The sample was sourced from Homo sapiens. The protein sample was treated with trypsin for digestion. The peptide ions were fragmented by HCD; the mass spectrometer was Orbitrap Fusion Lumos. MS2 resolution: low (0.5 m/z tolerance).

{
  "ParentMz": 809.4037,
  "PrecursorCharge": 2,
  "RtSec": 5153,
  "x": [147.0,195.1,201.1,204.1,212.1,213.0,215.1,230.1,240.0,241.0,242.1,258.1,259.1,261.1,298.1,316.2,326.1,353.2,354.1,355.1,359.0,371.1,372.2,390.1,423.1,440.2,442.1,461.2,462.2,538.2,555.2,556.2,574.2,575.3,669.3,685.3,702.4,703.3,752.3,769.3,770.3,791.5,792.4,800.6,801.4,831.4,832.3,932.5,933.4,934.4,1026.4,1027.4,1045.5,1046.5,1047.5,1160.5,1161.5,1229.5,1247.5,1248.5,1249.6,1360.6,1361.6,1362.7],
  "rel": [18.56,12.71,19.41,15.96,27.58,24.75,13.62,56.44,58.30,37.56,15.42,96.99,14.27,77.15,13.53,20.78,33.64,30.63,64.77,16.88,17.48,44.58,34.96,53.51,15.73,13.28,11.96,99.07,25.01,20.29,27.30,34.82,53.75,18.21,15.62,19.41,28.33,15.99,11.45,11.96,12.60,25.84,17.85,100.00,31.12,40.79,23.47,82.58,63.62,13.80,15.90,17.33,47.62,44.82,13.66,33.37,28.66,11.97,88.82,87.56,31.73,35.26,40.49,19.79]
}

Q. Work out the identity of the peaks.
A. 147.0 [y1] | 204.1 [y2] | 230.1 [a2] | 240.0 [b2-H2O] | 258.1 [b2] | 261.1 [y3] | 353.2 [b3-H2O] | 354.1 [b3-NH3] | 355.1 [b3-NH3+i] | 371.1 [b3] | 390.1 [y4] | 440.2 [b4-H2O] | 461.2 [y5] | 462.2 [y5+i] | 555.2 [b5-H2O] | 556.2 [b5-NH3 or y6-H2O] | 574.2 [y6] | 575.3 [y6+i] | 669.3 [b6-NH3] | 685.3 [y7-NH3] | 702.4 [y7] | 703.3 [y7+i] | 769.3 [b7-H2O] | 770.3 [b7-NH3] | 800.6 [parent-H2O(2+)] | 831.4 [y8] | 832.3 [y8+i] | 932.5 [y9] | 1026.4 [b9-H2O] | 1027.4 [b9-NH3] | 1045.5 [y10] | 1160.5 [y11] | 1161.5 [y11+i] | 1229.5 [y12-H2O] | 1247.5 [y12] | 1248.5 [y12+i] | 1360.6 [y13]

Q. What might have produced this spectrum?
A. {"QEISDLTEQIAEGGK": "99%"}

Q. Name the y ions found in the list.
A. y1, y2, y3, y4, y5, y6, y7, y8, y9, y10, y11, y12 and y13.